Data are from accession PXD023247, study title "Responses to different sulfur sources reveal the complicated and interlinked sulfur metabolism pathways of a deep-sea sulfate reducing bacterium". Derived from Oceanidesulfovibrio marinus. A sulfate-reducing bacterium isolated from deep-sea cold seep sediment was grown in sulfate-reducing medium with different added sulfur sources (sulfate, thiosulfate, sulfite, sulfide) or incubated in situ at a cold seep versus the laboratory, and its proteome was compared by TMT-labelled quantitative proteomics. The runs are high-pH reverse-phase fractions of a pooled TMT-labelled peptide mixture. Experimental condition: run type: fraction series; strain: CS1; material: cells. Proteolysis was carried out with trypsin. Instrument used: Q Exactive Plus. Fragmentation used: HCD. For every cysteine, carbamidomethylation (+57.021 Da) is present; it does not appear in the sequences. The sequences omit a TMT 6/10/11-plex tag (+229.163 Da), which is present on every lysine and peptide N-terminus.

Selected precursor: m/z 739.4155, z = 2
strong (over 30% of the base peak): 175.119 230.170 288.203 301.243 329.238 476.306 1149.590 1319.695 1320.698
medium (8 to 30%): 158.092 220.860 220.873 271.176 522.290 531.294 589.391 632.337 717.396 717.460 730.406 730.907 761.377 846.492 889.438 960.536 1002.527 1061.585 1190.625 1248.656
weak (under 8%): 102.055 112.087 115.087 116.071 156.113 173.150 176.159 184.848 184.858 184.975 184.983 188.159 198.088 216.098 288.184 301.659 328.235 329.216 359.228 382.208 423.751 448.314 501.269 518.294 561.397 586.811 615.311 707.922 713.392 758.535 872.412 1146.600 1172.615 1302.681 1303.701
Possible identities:
1) VFLQENTELR: 0.99
Calculated mass: 1476.8139 Da
Intensity explained: 75%
Species: Oceanidesulfovibrio marinus
Ion assignments: 175.119 (y1), 288.203 (y2), 518.294 (y4), 632.337 (y5), 761.377 (y6), 889.438 (y7), 1002.527 (y8), 1149.590 (y9), 329.238 (b1), 476.306 (b2), 589.391 (b3), 846.492 (b5), 960.536 (b6), 1061.585 (b7), 1190.625 (b8), 1303.701 (b9), 158.092 (y1-NH3), 271.176 (y2-NH3), 501.269 (y4-NH3), 615.311 (y5-NH3), 872.412 (y7-NH3), 1172.615 (b8-H2O), 301.243 (a1), 448.314 (a2), 561.397 (a3), 730.406 (precursor-H2O^2), 730.907 (precursor-NH3^2), 198.088 (int(NT-H2O)), 216.098 (int(NT)), 102.055 (E immonium), 112.087 (R-NH3 immonium), 230.170 (intact tag)